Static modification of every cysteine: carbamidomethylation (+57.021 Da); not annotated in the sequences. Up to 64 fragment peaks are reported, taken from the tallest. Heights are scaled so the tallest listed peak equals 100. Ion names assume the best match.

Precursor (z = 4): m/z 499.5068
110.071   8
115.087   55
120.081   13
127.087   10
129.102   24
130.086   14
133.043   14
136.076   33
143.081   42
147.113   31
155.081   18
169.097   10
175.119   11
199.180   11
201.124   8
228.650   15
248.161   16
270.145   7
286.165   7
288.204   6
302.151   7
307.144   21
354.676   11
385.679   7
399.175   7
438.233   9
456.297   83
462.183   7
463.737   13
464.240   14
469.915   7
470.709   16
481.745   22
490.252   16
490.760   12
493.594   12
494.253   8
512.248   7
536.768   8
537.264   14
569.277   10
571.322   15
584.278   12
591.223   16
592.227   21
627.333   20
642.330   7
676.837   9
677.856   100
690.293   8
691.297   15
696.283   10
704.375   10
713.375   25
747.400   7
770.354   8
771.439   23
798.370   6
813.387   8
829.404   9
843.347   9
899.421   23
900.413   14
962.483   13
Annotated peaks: imm(H) (110.071); imm(Y) (136.076); y1 (175.119); a2 (199.180); y2 (288.204); b5-17 (438.233); y8^2+ (481.745); y9-18^2+ (536.768); y9-17^2+ (537.264); y11^2+ (676.837); y8 (962.483)
ID: LLGGNSTYVQPSHHSEIR
P(correct): 60%
Other contenders: SLSQQLKAHQMHPSSSTK (5%); anything else (35%)
Different peptides fit this precursor.

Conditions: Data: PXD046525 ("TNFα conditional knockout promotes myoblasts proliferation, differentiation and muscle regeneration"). Organism: Mus musculus. Sample conditions: material: primary myoblasts; genotype: floxed control (Tnf flox); time: 2 days differentiation; extract: cytoplasmic protein fraction. The peptides come from proteins digested with trypsin. Recorded with HCD fragmentation (instrument: Orbitrap Exploris 480).